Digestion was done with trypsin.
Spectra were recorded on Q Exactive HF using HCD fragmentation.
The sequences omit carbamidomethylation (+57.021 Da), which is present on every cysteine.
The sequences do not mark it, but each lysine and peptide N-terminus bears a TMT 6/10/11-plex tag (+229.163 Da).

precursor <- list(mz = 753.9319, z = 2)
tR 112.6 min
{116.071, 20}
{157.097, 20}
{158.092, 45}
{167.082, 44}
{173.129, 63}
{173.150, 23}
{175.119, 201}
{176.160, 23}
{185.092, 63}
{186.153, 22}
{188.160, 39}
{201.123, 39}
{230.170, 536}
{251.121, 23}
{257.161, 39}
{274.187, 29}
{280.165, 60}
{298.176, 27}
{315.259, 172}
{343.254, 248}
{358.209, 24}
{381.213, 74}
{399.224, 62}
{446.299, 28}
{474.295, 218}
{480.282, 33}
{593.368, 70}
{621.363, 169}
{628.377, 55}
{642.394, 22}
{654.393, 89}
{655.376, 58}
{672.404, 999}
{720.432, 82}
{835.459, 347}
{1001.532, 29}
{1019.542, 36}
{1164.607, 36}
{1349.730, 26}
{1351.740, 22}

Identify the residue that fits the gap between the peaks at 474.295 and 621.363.
They sit 147.068 apart, and that matches phenylalanine (F) (residue mass 147.068).

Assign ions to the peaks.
{"175.119": "y1 +R", "274.187": "y2 +V", "672.404": "y6", "1164.607": "y10", "343.254": "b1 +I", "474.295": "b2 +M", "621.363": "b3 +F", "720.432": "b4 +V", "835.459": "b5 +D", "1019.542": "b7 +PS", "158.092": "y1-NH3", "257.161": "y2-NH3", "358.209": "y3-NH3", "654.393": "y6-H2O", "655.376": "y6-NH3", "1001.532": "b7-H2O", "315.259": "a1", "446.299": "a2", "593.368": "a3", "157.097": "int. PS-CO", "167.082": "int. PS-H2O", "173.129": "int. SL-CO", "185.092": "int. PS", "201.123": "int. SL", "280.165": "int. PSL-H2O", "298.176": "int. PSL", "399.224": "int. PSLT", "230.170": "whole tag"}

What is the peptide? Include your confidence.
IMFVDPSLTVR
Certainty: 99%
Alternatives: n/a

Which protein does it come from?
Anterior gradient protein 2 homolog (AGR2, O95994), residues 128 to 138 (not unique: other genes encoding it, 1).

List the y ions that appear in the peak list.
y1, y2, y6 and y10.

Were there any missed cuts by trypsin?
Zero missed sites.

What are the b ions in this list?
b1, b2, b3, b4, b5 and b7.